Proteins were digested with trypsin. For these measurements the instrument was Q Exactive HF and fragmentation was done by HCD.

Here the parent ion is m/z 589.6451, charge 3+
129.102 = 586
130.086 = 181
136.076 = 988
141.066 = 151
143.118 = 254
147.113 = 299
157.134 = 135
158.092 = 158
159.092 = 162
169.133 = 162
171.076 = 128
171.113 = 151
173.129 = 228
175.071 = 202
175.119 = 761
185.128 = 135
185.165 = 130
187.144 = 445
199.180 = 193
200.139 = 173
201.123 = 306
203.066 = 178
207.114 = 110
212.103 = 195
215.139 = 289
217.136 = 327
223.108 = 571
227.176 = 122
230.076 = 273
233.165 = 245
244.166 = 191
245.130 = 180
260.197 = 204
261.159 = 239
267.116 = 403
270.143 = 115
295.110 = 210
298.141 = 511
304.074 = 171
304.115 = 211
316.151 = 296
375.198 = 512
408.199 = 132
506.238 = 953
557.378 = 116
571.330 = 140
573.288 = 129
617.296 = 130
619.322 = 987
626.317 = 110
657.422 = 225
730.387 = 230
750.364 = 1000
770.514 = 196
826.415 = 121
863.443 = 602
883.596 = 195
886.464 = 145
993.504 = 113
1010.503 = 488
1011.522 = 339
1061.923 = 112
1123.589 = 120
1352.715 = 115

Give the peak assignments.
175.12	y1+ +R
375.20	y3+ +AE
506.24	y4+ +M
619.32	y5+ +L
750.36	y6+ +M
863.44	y7+ +L
1010.50	y8+ +F
1123.59	y9+ +L
1352.72	y12+ +GTA
203.07	b2+ +DS
316.15	b3+ +L
573.29	b6+ +VGT
158.09	y1-NH3+
298.14	b3-H2O+
626.32	b7-H2O+
886.46	b9-H2O+
175.07	a2+
157.13	internal AL-CO
173.13	internal SL-CO
185.13	internal AL
201.12	internal SL
217.14	internal LM-CO
233.17	internal LF-CO
245.13	internal LM
261.16	internal LF

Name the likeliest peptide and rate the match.
DSLVGTALFLMLMAER
Reliability: confident, 99%
Also possible: nothing close

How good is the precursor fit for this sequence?
The calculated m/z is 589.6442, so the error is +1.6 ppm.

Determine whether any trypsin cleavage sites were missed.
None present.

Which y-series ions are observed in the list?
y1, y3, y4, y5, y6, y7, y8, y9 and y12.

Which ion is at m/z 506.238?
m/z 506.238 represents y4+, namely the last 4 residues (MAER), charge 1+.